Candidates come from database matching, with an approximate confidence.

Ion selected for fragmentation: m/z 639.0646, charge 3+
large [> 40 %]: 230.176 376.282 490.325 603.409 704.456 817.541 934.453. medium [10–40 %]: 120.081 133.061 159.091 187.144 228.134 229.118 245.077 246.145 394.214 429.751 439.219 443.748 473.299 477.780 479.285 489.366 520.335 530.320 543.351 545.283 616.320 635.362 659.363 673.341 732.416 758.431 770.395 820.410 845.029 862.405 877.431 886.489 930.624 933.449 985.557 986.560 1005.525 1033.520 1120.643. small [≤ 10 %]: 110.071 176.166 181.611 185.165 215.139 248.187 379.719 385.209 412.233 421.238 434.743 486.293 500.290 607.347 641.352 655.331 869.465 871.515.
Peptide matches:
* VQGK(+229.16)DEVILTLNK(+229.16) [99%]
Modified residues: a TMT 6/10/11-plex tag on K4 and a TMT 6/10/11-plex tag on K13
Elemental formula: C80[13C]8H153N19[15N]2O25
Theoretical neutral mass: 1914.1556 Da
Precursor mass error: +8.6 ppm
Share of listed intensity explained: 40%
Taxon: Escherichia coli
Precursor neutral mass: 1914.172 Da
Order not fixed by the main ion series: V1-Q2, G3-E6
Peak labels:
- 490.325: y2
- 376.282: y1
- 704.456: y4
- 603.409: y3
- 817.541: y5
- 886.489: b6
- 443.748: b6^2+
- 530.320: internal GK(+229.16)D
- 986.560: b7 13C
- 985.557: b7
- 473.299: y2-NH3
- 659.363: internal GK(+229.16)DE
- 930.624: y6
- 228.134: b2
- 543.351: internal QGK(+229.16)
- 869.465: b6-NH3
- 434.743: b6-H2O^2+

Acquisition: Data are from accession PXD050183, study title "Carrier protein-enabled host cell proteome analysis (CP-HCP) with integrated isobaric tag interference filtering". Organism of origin: Escherichia coli. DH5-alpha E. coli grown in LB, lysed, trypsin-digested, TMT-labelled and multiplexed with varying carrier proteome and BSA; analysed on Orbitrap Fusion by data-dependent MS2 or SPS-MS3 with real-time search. Sample conditions: strain: DH5-alpha; material: cell lysate digest; medium: LB broth. Digested with trypsin. Run on Orbitrap Fusion, fragmented with HCD.